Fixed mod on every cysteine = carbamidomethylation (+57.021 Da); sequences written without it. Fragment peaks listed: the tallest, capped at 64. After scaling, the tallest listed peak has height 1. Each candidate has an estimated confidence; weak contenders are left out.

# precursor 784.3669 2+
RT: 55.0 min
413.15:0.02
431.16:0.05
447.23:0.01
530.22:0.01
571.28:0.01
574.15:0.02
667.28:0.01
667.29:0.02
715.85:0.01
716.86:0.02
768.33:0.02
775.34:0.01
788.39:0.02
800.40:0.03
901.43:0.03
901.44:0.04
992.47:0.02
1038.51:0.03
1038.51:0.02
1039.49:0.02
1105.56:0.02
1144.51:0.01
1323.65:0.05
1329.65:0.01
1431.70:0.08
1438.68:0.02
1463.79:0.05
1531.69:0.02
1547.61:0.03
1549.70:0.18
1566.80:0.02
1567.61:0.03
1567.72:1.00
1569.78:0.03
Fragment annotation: b(3)-H2O 413.15, b(3) 431.16, b(4) 530.22, y(4) 571.28, b(5) 667.28, b(6) 768.33, precursor-H2O²⁺ 775.34, y(7) 800.40, y(8) 901.44, y(9) 1038.51, b(10) 1144.51, y(11) 1323.65, y(12) 1438.68, precursor 1567.72
Candidate sequences:
- EDWVHTGATFYNK (prob. 99%)
Modified residues: none | Elemental formula: C72H98N18O22 | Explained intensity: 67% | Bond coverage: 8 of 12 | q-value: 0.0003 | Neutral mass: 1566.719 Da

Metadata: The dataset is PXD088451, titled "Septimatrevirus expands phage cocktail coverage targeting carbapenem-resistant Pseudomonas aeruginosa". Proteolysis was carried out with trypsin. Instrument = timsTOF HT.